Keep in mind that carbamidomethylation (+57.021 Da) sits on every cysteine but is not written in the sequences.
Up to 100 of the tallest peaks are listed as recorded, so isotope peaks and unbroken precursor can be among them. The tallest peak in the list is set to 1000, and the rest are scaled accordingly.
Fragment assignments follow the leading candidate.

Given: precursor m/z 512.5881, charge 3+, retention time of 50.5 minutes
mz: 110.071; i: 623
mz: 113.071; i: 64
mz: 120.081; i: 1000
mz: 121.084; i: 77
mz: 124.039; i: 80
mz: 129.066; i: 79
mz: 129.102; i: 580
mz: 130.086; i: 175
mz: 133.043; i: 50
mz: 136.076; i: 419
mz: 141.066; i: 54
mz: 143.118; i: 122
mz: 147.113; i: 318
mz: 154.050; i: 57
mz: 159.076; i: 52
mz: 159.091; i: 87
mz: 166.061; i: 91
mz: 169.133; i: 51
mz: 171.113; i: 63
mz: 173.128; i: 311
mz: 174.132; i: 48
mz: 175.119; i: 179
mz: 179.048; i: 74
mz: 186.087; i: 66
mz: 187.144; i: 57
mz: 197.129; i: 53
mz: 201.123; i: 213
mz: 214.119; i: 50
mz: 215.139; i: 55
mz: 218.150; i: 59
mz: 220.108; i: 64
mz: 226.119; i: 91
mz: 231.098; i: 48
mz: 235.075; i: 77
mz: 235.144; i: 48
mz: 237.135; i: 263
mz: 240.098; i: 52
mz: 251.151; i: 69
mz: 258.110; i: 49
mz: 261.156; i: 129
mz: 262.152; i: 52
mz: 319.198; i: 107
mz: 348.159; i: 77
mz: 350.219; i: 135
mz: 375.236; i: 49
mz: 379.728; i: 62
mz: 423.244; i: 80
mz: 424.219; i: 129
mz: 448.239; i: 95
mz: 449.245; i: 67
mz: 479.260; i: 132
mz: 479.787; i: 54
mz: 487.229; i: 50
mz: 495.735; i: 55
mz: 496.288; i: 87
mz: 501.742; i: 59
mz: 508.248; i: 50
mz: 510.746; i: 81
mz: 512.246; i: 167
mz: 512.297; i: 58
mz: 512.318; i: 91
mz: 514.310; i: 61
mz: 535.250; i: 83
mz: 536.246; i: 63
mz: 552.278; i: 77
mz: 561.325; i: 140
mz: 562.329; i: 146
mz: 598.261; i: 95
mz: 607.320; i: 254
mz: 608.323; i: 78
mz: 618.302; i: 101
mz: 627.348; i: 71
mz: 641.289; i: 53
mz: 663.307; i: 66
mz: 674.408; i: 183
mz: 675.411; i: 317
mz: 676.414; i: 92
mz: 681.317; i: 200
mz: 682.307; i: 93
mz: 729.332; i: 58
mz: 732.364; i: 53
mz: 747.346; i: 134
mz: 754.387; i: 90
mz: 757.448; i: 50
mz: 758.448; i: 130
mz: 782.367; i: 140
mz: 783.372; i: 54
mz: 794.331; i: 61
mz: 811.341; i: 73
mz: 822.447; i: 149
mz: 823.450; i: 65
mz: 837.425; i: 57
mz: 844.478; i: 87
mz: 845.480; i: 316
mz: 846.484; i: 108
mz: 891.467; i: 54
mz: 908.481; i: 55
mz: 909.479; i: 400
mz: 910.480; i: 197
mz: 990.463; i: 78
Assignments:
* 110.071 = imm(H)
* 120.081 = imm(F)
* 121.084 = imm(F)+i
* 129.102 = y1-H2O
* 130.086 = y1-NH3
* 136.076 = imm(Y)
* 147.113 = y1
* 237.135 = b2
* 261.156 = y2
* 350.219 = b3
* 424.219 = y3
* 479.260 = b4
* 508.248 = internal HLEQ
* 535.250 = y4-NH3
* 552.278 = y4
* 607.320 = b5
* 608.323 = b5+i
* 663.307 = y5-H2O
* 681.317 = y5
* 754.387 = b6
* 782.367 = y6
* 783.372 = y6+i
* 837.425 = b7-H2O
Proposed peptide: VHLEQFTEQYNK
Certainty: very high
Monoisotopic mass: 1534.7416 Da; Mass error: +0.6 ppm; Bond coverage: 10 of 11; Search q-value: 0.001
Likely also present: ISM[+15.9949]LLETAK, 2+, precursor 511.28. Ions: b2 201.123, y2 218.150, y3 319.198, b3 348.159, y4 448.239, y5 561.325, y6 674.408, y8 908.481

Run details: The peptides result from digestion with trypsin. Acquisition: HCD on Orbitrap Exploris 480.